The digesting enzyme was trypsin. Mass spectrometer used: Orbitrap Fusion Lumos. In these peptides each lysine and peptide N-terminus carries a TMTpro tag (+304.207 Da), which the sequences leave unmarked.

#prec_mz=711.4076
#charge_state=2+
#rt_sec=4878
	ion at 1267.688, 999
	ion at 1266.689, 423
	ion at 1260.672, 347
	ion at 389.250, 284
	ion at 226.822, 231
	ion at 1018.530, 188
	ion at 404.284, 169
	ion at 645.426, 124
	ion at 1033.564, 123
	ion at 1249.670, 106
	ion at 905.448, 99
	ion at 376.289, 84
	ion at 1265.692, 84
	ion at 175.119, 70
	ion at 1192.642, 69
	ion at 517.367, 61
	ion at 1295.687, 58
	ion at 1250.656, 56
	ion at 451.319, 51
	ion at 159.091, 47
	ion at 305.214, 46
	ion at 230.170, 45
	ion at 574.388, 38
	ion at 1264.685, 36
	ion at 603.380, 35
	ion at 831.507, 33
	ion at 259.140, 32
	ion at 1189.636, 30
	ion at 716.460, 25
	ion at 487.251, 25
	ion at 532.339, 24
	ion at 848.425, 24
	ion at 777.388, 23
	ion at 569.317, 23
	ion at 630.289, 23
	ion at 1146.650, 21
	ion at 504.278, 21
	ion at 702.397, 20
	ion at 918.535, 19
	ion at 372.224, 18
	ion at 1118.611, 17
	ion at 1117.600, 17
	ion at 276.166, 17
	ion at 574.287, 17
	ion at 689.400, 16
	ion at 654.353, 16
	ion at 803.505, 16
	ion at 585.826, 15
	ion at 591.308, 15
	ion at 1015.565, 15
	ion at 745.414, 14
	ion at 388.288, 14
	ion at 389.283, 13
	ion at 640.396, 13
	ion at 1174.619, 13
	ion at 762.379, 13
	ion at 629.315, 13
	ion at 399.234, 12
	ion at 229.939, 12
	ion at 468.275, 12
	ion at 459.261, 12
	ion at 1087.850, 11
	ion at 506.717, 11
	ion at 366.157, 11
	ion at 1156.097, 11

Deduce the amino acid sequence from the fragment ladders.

The precursor m/z of 711.4076 at charge 2+ translates to a neutral mass of 1420.801 Da.

y series, reading in from the C-terminus, initial value water plus a proton (19.018):
y1 175.119: +156.101 = R
y2 276.166: +101.047 = T
y3 389.250: +113.084 = L/I
y4 504.278: +115.028 = D
y5 591.308: +87.030 = S
y6 777.388: +186.080 = W
y7 848.425: +71.037 = A
y8 905.448: +57.023 = G
y9 1018.530: +113.082 = L/I
Difference between MH+ and the last y ion: 403.28 = V with the terminal +304.21

With a proton (1.007) as the starting point, the b ladder from the N-terminus reads:
b1 404.284: +403.277 = V with the terminal +304.21
b2 517.367: +113.083 = L/I
b3 574.388: +57.021 = G
b4 645.426: +71.038 = A
b5 831.507: +186.081 = W
b6 918.535: +87.028 = S
b7 1033.564: +115.029 = D
b8 1146.650: +113.086 = L/I
Last b ion to whole peptide (MH+, less water): 257.15 = a gap consistent with R + T

The matched peptide is VLGAWSDLTR, calculated mass 1420.800 Da. Note that the steps do not separate L from I.

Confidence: secure
Assignments: y1 = 175.119, y2 = 276.166, y3 = 389.250, y4 = 504.278, y5 = 591.308, y6 = 777.388, y7 = 848.425, y8 = 905.448, y9 = 1018.530, b1 = 404.284, b2 = 517.367, b3 = 574.388, b4 = 645.426, b5 = 831.507, b6 = 918.535, b7 = 1033.564, b8 = 1146.650, y2-NH3 = 259.140, y3-NH3 = 372.224, y4-NH3 = 487.251, y5-NH3 = 574.287, a1 = 376.289, a5 = 803.505, parent-H2O^2 = 702.397, imm(W) = 159.091, cleaved tag = 305.214